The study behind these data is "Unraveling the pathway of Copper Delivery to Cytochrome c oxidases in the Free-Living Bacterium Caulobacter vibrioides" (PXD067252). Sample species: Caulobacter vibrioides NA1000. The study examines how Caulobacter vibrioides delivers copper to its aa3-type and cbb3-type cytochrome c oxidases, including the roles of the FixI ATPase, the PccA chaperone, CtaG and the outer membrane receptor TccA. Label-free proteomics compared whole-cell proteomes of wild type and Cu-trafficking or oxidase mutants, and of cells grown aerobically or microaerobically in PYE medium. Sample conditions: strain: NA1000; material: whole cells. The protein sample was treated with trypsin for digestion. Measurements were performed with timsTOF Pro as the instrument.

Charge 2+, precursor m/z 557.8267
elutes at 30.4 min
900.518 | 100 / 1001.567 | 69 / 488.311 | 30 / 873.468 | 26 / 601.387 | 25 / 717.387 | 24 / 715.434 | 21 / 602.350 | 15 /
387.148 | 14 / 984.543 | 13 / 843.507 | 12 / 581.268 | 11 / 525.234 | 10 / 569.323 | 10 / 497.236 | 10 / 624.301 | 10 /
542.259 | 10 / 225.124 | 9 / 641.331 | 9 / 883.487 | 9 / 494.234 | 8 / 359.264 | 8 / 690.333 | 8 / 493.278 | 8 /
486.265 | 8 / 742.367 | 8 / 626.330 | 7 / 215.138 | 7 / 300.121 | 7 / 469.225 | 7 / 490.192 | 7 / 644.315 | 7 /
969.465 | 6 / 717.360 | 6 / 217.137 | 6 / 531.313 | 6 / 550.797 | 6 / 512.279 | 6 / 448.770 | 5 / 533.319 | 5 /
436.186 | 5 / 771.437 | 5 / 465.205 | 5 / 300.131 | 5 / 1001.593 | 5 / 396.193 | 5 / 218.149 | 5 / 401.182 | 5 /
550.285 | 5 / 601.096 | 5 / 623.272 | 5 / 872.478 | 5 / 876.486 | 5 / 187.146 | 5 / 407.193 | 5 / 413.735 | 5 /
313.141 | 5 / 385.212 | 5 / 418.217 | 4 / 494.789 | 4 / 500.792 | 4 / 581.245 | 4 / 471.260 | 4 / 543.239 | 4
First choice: ITGQNLEVLK (confidence 99%)
Modifications: none | Calculated monoisotopic mass: 1113.6394 Da | Precursor error: -0.5 ppm | Bond coverage: 7 of 9 | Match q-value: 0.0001 | Source protein: Cation/multidrug efflux pump acrB5 (acrB5, A0A0H3CCP7) | Measured neutral mass: 1113.639 Da
Matched peaks:
900.518,y8
1001.567,y9
488.311,y4
601.387,y5
715.434,y6
984.543,y9-17
843.507,y7
497.236,b5-17
883.487,y8-17
359.264,y3
215.138,b2
300.131,internal GQN
187.146,a2
413.735,y7-17^2